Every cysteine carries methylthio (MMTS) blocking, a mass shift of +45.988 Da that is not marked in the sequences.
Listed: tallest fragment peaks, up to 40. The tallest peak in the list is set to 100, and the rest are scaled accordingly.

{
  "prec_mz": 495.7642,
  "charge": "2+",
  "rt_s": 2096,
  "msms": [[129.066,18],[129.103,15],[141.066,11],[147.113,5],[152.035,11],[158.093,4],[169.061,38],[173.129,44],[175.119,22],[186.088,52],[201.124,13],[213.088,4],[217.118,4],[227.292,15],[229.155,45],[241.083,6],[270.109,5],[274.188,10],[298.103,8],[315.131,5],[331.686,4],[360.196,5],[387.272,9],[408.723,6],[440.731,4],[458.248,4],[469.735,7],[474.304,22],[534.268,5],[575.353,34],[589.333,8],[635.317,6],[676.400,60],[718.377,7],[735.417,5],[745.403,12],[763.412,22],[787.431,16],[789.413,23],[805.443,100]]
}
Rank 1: GQETTSLVR
How sure: near certain, 99%
Could also be: nothing close
Bonds covered: 7 of 8
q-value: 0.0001
Observed mass: 989.514 Da
Ion assignments: 158.093 [a2]; 169.061 [b2-NH3]; 173.129 [internal SL-CO]; 175.119 [y1]; 186.088 [b2]; 201.124 [internal SL]; 274.188 [y2]; 298.103 [b3-NH3]; 315.131 [b3]; 387.272 [y3]; 458.248 [y8-H2O++]; 474.304 [y4]; 575.353 [y5]; 676.400 [y6]; 787.431 [y7-H2O]; 805.443 [y7]

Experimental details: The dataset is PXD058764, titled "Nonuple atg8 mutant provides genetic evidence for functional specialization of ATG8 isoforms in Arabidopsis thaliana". This sample is of Arabidopsis thaliana origin. Conditions of this sample: strain: Col-0; material: seedlings, 7-day-old; extract: streptavidin pull-down of biotinylated proteins, on-bead trypsin digest. The digest was prepared with trypsin. Mass spectrometer Orbitrap Exploris 480, fragmentation HCD.